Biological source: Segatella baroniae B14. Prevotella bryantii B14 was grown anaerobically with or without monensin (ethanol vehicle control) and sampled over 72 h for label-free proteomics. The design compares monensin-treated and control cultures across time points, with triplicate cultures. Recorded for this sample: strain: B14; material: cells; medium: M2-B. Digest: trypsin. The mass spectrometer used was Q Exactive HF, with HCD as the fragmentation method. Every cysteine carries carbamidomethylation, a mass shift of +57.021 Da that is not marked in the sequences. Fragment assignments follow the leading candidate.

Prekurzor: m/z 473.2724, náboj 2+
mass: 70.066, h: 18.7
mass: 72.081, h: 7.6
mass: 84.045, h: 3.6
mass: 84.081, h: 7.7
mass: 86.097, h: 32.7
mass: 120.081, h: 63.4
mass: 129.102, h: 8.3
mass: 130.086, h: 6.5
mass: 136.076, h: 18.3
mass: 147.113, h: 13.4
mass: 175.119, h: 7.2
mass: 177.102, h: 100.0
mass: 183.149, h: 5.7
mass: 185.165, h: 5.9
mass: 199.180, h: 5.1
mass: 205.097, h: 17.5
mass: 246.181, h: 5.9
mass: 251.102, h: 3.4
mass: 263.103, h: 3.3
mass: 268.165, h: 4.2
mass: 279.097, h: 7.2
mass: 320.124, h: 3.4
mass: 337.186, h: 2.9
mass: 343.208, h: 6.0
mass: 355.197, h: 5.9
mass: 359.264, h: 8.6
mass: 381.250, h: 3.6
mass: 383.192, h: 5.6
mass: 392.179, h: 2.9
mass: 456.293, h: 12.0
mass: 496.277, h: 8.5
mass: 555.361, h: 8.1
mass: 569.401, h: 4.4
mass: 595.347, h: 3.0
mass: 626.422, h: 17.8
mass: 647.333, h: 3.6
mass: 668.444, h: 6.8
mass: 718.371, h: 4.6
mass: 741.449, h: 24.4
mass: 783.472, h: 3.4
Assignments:
y1 147.11
y2 246.18
y3 359.26
y5 569.40
y6 626.42
y7 741.45
b2 205.10
b3 320.12
y1-H2O 129.10
y1-NH3 130.09
a2 177.10
int FD 263.10
int GPI 268.17
int GPIL 381.25
int DGPI 383.19
imm(P) 70.07
imm(V) 72.08
imm(K-NH3) 84.08
imm(L/I) 86.10
imm(F) 120.08
First choice: GFDGPILVK (99%)
Elemental formula: C45H72N10O12
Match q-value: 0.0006
From protein: chorismate mutase (PBR_2491, D8DZD1)
Residues: 127-135
Protein's organism: Segatella baroniae